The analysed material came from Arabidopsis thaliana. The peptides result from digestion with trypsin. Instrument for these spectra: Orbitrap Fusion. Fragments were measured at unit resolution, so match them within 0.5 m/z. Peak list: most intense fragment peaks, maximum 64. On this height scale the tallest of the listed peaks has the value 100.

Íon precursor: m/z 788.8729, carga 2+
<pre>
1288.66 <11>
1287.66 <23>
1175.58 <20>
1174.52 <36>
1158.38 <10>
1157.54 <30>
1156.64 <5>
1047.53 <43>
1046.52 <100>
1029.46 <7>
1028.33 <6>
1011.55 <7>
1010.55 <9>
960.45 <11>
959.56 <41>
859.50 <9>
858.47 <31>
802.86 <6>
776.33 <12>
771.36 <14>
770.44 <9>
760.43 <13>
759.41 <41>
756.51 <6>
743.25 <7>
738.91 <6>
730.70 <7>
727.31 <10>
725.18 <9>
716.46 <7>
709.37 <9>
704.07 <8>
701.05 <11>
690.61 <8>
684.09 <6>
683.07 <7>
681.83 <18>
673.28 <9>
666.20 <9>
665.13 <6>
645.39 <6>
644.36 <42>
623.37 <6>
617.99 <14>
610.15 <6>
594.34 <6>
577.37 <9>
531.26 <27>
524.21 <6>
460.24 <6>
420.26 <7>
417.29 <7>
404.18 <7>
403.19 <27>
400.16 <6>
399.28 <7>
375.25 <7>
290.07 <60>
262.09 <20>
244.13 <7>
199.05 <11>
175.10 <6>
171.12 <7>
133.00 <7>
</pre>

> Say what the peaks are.
y1 (175.10), y3 (417.29), y5 (644.36), y6 (759.41), y7 (858.47), y8 (959.56), y9 (1046.52), y10 (1174.52), y11 (1287.66), b2 (290.07), b3 (403.19), y3-H2O (399.28), y10-H2O (1156.64), y10-NH3 (1157.54), a1 (133.00), a2 (262.09), a3 (375.25), b4 or y4 (531.26), b3+i (404.18), y5+i (645.39), y6+i (760.43), y7+i (859.50), y8+i (960.45), y9+i (1047.53), y10-NH3+i (1158.38), y10+i (1175.58), y11+i (1288.66)

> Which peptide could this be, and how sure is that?
C(cam)ELQSTVDLNNQR (99%)

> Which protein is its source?
Eukaryotic translation initiation factor 3 subunit D (At5g44320, Q9FKV6), residues 391 to 403; it is shared, with other genes numbering 1.

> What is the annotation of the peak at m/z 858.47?
m/z: 858.47 | Ion: y7 | Description: the last 7 residues (VDLNNQR), charge 1+